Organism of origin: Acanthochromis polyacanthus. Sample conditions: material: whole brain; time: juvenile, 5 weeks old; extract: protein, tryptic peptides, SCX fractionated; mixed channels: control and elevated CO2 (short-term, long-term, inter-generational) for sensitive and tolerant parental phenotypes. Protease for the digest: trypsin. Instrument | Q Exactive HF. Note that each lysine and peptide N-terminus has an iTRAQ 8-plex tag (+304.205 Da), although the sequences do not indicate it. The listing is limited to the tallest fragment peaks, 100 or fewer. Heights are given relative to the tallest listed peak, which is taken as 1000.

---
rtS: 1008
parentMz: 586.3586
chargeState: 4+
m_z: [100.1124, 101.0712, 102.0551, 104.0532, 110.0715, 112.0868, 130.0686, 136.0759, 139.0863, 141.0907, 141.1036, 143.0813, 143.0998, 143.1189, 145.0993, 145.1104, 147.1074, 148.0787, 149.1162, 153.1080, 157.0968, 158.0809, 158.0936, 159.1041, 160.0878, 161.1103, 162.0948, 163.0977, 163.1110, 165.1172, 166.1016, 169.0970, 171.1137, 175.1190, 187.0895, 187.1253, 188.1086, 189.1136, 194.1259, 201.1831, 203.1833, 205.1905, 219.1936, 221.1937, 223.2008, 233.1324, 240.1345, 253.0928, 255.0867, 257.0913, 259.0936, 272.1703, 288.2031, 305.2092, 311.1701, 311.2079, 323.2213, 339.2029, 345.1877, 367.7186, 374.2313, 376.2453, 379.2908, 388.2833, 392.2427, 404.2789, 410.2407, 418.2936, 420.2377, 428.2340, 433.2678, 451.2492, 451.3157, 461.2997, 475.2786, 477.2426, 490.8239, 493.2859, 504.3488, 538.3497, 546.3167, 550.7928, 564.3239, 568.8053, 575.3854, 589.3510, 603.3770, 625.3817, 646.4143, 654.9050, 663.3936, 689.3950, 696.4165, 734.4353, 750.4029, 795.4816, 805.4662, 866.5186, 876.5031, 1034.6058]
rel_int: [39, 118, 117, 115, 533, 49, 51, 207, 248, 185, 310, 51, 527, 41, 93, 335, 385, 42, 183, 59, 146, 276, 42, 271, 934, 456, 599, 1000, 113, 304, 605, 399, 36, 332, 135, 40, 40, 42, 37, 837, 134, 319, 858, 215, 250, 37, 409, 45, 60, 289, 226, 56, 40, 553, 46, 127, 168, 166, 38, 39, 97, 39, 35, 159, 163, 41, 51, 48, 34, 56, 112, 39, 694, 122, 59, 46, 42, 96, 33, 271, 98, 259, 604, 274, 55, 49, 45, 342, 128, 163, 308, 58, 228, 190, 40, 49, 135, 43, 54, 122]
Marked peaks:
y1 +K: 451.32
y2 +S: 538.35
y3 +S: 625.38
y4 +A: 696.42
y5 +V: 795.48
y6 +A: 866.52
y8 +PA: 1034.61
b1 +S: 392.24
b2 +T: 493.29
b3 +A: 564.32
b4 +V: 663.39
b5 +A: 734.44
b6 +A: 805.47
b7 +A: 876.50
b8(2+) +K: 654.91
b2-H2O: 475.28
b3-H2O: 546.32
cleaved tag: 305.21
Possible peptides:
  STAVAAAKPAAVASSK (0.99)
Mods: only the fixed ones
Chemical formula: C82[13C]21H180N27[15N]3O30
Monoisotopic mass: 2341.4097 Da
Error: -1.9 ppm
Intensity explained: 21%
Backbone bonds with an ion: 14 of 15
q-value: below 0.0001
Measured neutral mass: 2341.405 Da
Residues whose order the peaks leave open: P9-A10